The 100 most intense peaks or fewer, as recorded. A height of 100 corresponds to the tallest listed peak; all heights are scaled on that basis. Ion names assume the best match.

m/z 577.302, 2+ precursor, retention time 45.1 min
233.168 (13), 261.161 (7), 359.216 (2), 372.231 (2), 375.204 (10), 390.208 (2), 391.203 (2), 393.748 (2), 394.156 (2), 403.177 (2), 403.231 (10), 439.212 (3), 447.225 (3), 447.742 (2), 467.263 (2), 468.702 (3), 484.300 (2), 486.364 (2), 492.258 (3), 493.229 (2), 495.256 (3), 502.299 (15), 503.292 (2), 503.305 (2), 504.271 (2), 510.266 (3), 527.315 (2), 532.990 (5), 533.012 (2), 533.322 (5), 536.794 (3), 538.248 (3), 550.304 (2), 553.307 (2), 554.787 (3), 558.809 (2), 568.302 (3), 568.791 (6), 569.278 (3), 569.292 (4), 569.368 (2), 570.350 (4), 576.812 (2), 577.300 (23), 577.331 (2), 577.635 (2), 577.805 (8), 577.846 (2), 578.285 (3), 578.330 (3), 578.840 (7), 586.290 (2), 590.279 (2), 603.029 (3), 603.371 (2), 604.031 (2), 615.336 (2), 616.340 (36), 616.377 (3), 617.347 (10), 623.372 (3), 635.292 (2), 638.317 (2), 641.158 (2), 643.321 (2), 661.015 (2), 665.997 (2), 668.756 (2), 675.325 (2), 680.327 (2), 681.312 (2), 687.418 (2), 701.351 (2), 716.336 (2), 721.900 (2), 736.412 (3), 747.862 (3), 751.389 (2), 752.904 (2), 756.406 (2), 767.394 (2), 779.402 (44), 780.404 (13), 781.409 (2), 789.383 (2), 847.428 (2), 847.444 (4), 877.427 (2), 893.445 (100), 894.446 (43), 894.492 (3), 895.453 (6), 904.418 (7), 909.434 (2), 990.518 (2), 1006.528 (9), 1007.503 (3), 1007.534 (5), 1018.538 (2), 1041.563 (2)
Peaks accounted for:
- a2+, 233.17
- b2+, 261.16
- b3+, 375.20
- y6++, 390.21
- y3+, 403.23
- y7++, 447.23
- y8-NH3++, 495.26
- y4+, 502.30
- y4+ isotope, 503.31
- precursor-H2O++, 568.30
- precursor-NH3++, 568.79
- precursor-NH3++ isotope, 569.29
- precursor++, 577.30
- precursor++ isotope, 577.81
- y5+, 616.34
- y5+ isotope, 617.35
- b5-NH3+, 635.29
- b6+, 751.39
- y6+, 779.40
- y6+ isotope, 780.40
- y6+ 2nd isotope, 781.41
- y7+, 893.45
- y7+ isotope, 894.45
- y7+ 2nd isotope, 895.45
- y8+, 1006.53
- y8+ isotope, 1007.53
Putative peptide: FLNYNVS[Formyl]IR
Assignment confidence: 0.85
PTMs: formylation on S7
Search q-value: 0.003
Stretches of unproven order: S7-R9

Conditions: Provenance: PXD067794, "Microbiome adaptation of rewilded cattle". The sample is from Bos taurus. Experimental condition: material: feces; setting: rewilded free-ranging herd, forest and coastal foraging; extract: microbial cell protein, in-gel tryptic digest. The protease here was trypsin. These spectra were measured on timsTOF Pro.